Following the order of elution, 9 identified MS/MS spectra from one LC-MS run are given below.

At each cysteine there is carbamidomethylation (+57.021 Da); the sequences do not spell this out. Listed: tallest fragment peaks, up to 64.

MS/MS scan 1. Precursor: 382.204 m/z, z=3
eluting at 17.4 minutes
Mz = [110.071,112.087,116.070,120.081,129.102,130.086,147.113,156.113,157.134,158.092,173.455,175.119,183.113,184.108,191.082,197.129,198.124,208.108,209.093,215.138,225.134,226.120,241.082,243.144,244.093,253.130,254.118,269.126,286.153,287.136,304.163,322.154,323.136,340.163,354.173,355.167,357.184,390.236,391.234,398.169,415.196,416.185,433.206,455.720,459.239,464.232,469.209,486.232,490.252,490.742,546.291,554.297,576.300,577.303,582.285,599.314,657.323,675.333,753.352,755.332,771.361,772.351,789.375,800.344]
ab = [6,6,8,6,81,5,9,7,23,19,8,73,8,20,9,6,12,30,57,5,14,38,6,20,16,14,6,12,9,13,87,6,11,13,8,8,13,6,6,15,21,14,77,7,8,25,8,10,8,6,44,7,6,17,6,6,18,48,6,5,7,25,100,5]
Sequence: INKNEIEER (0.99)
Calculated monoisotopic mass: 1143.5884 Da
Explained peaks: 175.119: y1; 304.163: y2; 433.206: y3; 546.291: y4; 675.333: y5; 789.375: y6; 459.239: y7²⁺; 599.314: b5; 158.092: y1-NH3; 286.153: y2-H2O; 287.136: y2-NH3; 415.196: y3-H2O; 657.323: y5-H2O; 771.361: y6-H2O; 772.351: y6-NH3; 582.285: b5-NH3; 243.144: int NK; 244.093: int NE; 486.232: int NKNE; 112.087: R-NH3 immonium

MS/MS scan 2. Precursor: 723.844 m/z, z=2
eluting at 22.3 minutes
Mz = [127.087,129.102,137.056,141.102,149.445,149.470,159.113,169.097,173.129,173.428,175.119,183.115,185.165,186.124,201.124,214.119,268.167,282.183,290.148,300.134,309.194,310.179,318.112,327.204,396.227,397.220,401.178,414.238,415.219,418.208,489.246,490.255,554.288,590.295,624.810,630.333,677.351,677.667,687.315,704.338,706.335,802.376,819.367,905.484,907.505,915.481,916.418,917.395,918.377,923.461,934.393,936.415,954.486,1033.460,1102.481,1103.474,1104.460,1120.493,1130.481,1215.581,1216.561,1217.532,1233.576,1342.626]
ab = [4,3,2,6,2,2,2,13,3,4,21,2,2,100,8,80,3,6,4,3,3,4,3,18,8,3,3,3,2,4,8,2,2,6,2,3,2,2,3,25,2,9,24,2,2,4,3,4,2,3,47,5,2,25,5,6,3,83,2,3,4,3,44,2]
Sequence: NVISVDDNTAQDR (0.99)
Calculated monoisotopic mass: 1445.6746 Da
Explained peaks: 175.119: y1; 290.148: y2; 418.208: y3; 489.246: y4; 590.295: y5; 704.338: y6; 819.367: y7; 934.393: y8; 1033.460: y9; 1120.493: y10; 1233.576: y11; 214.119: b2; 327.204: b3; 414.238: b4; 401.178: y3-NH3; 687.315: y6-NH3; 1102.481: y10-H2O; 1103.474: y10-NH3; 1216.561: y11-NH3; 309.194: b3-H2O; 310.179: b3-NH3; 396.227: b4-H2O; 186.124: a2; 173.129: int IS-CO; 183.115: int IS-H2O; 201.124: int IS; 415.219: int ISVD

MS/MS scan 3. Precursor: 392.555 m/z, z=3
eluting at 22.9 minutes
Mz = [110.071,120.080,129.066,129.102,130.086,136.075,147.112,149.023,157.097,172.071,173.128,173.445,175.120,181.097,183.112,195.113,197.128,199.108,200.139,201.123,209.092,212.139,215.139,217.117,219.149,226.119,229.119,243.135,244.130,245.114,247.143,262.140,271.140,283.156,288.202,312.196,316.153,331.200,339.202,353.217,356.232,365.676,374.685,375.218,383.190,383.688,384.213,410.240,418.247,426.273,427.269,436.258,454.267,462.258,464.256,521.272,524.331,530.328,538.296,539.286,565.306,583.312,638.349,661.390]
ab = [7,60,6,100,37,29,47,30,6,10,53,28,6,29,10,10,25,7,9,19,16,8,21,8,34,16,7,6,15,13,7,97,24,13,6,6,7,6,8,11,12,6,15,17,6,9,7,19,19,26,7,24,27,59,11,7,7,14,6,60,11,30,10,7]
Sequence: ELKTEISIDK (0.99)
Calculated monoisotopic mass: 1174.6445 Da
Explained peaks: 147.112: y1; 262.140: y2; 375.218: y3; 462.258: y4; 243.135: b2; 129.102: y1-H2O; 130.086: y1-NH3; 244.130: y2-H2O; 245.114: y2-NH3; 353.217: b3-H2O; 454.267: b4-H2O; 583.312: b5-H2O; 215.139: a2; 316.153: int SID

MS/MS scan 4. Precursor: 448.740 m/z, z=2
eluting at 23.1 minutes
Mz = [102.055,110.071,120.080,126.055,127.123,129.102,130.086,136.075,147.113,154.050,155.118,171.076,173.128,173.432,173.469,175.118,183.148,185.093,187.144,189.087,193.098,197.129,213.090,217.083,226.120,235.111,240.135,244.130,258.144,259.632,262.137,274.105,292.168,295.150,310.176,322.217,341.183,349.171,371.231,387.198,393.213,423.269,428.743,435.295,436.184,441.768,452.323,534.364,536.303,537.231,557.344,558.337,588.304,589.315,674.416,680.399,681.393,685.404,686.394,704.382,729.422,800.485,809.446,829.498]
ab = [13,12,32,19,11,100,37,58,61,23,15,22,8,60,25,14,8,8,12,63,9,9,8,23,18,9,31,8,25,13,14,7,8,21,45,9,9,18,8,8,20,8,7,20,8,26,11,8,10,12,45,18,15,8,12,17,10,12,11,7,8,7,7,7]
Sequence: SEGSLIYK (0.95)
Calculated monoisotopic mass: 895.4651 Da
Explained peaks: 147.113: y1; 310.176: y2; 680.399: y6; 809.446: y7; 217.083: b2; 274.105: b3; 129.102: y1-H2O; 130.086: y1-NH3; 292.168: y2-H2O; 189.087: a2; 240.135: int GSL-H2O; 258.144: int GSL; 371.231: int GSLI; 102.055: E immonium; 136.075: Y immonium

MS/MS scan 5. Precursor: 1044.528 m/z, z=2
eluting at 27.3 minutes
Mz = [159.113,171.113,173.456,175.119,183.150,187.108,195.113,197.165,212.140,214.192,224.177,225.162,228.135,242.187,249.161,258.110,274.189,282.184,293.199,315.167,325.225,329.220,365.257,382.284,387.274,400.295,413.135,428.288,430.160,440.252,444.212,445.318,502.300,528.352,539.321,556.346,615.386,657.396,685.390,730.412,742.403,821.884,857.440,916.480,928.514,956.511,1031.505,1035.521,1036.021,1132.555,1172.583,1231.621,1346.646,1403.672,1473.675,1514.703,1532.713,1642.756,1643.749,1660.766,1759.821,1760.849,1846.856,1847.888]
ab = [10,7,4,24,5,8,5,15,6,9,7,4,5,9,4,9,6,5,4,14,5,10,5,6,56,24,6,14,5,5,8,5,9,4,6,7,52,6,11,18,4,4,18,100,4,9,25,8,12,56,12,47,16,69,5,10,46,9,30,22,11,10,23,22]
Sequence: KISVQEGDVTDGEDLDLVR (0.99)
Calculated monoisotopic mass: 2087.0382 Da
Explained peaks: 175.119: y1; 274.189: y2; 387.274: y3; 502.300: y4; 615.386: y5; 730.412: y6; 916.480: y8; 1031.505: y9; 1132.555: y10; 1231.621: y11; 1346.646: y12; 1403.672: y13; 1532.713: y14; 1660.766: y15; 1846.856: y17; 242.187: b2; 329.220: b3; 428.288: b4; 556.346: b5; 685.390: b6; 857.440: b8; 956.511: b9; 1172.583: b11; 1473.675: b14; 1514.703: y14-H2O; 1642.756: y15-H2O; 1643.749: y15-NH3; 821.884: y15-H2O²⁺; 224.177: b2-H2O; 225.162: b2-NH3; 539.321: b5-NH3; 214.192: a2; 400.295: a4; 528.352: a5; 657.396: a6; 928.514: a9; 1035.521: precursor-H2O²⁺; 1036.021: precursor-NH3²⁺; 159.113: int SV-CO; 187.108: int SV; 228.135: int VQ; 258.110: int QE; 315.167: int SVQ; 430.160: int QEGD; 444.212: int SVQE

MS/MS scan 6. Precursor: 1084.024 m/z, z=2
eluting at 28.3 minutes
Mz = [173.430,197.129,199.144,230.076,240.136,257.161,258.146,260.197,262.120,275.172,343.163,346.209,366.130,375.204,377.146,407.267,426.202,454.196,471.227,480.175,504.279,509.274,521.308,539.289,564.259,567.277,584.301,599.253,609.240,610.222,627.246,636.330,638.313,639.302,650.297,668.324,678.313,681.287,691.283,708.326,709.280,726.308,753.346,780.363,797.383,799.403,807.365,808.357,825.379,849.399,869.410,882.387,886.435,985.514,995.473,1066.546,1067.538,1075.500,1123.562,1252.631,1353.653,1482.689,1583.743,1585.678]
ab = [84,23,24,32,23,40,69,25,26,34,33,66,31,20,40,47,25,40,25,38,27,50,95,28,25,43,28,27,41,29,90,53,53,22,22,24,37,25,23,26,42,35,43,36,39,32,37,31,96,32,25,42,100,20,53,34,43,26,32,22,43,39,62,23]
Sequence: GALDNLTETEKLEDEYAQK (0.99)
Calculated monoisotopic mass: 2166.0328 Da
Explained peaks: 275.172: y2; 346.209: y3; 509.274: y4; 638.313: y5; 753.346: y6; 882.387: y7; 995.473: y8; 1123.562: y9; 1353.653: y11; 1482.689: y12; 1583.743: y13; 471.227: b5; 584.301: b6; 257.161: y2-H2O; 258.146: y2-NH3; 454.196: b5-NH3; 567.277: b6-NH3; 668.324: b7-NH3; 1075.500: precursor-NH3²⁺; 343.163: int LDN

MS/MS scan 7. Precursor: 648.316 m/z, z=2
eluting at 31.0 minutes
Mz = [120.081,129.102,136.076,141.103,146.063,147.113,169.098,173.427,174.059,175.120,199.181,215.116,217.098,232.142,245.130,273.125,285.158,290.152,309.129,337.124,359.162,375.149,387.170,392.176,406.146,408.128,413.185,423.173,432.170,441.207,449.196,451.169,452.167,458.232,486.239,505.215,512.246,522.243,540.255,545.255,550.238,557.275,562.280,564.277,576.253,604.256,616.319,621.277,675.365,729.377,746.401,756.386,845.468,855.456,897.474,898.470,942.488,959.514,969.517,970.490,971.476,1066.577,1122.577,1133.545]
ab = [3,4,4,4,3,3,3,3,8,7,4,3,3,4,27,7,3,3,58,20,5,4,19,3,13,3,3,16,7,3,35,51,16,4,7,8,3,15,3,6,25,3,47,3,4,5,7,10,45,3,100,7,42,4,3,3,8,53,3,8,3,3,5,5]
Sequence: (ac)-MYNVAIIGCGR (0.99)
Calculated monoisotopic mass: 1294.6162 Da
Explained peaks: 175.120: y1; 232.142: y2; 392.176: y3; 449.196: y4; 562.280: y5; 675.365: y6; 746.401: y7; 845.468: y8; 959.514: y9; 1122.577: y10; 174.059: b1; 337.124: b2; 451.169: b3; 550.238: b4; 621.277: b5; 215.116: y2-NH3; 375.149: y3-NH3; 432.170: y4-NH3; 545.255: y5-NH3; 729.377: y7-NH3; 942.488: y9-NH3; 146.063: a1; 309.129: a2; 423.173: a3; 522.243: a4; 285.158: int NVA; 136.076: Y immonium

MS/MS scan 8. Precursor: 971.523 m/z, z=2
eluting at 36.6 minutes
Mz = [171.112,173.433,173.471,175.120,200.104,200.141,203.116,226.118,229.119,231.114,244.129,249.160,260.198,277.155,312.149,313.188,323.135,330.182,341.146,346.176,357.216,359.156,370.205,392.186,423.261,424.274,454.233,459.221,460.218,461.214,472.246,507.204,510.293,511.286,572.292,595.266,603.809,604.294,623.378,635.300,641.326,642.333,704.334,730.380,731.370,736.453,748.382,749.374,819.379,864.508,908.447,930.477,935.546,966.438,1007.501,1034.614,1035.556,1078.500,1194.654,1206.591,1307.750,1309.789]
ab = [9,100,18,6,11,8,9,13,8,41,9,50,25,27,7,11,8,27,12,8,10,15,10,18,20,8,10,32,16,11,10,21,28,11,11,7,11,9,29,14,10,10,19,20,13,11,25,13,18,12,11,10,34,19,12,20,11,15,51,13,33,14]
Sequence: YLDDKLCVAQILSYIK (0.99)
Calculated monoisotopic mass: 1941.0281 Da
Explained peaks: 260.198: y2; 423.261: y3; 510.293: y4; 623.378: y5; 736.453: y6; 864.508: y7; 935.546: y8; 1034.614: y9; 1194.654: y10; 1307.750: y11; 277.155: b2; 392.186: b3; 507.204: b4; 635.300: b5; 748.382: b6; 1007.501: b8; 1206.591: b10; 730.380: b6-H2O; 731.370: b6-NH3; 249.160: a2; 171.112: int VA; 200.104: int AQ; 229.119: int LD; 244.129: int DK; 313.188: int AQI; 357.216: int DKL; 359.156: int DDK

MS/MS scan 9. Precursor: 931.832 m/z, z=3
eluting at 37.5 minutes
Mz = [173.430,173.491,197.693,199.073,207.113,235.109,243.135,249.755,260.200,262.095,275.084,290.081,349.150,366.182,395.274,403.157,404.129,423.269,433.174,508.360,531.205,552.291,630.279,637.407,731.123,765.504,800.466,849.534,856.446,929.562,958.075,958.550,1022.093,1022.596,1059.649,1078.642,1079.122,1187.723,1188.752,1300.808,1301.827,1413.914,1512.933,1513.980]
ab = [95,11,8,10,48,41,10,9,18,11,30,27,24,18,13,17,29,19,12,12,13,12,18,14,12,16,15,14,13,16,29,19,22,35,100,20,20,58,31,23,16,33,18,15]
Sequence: YANCEIESEGQVLIKPALLLEYIK (0.90)
Calculated monoisotopic mass: 2792.4670 Da
Explained peaks: 260.200: y2; 1059.649: y9; 1187.723: y10; 1300.808: y11; 1413.914: y12; 849.534: y15²⁺; 1022.093: y18²⁺; 1078.642: y19²⁺; 235.109: b2; 349.150: b3; 207.113: a2; 1022.596: y18²⁺ 13C

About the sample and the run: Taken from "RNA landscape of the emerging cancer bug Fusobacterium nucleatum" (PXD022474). Organism of origin: Fusobacterium nucleatum subsp. nucleatum ATCC 23726. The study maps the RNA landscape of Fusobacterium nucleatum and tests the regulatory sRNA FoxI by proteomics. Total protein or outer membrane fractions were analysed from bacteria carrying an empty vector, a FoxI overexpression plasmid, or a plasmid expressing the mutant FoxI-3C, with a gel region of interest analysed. Recorded for this sample: strain: ATCC 23726. Protease for the digest: trypsin. The peptide ions were fragmented by HCD; the mass spectrometer was Orbitrap Fusion.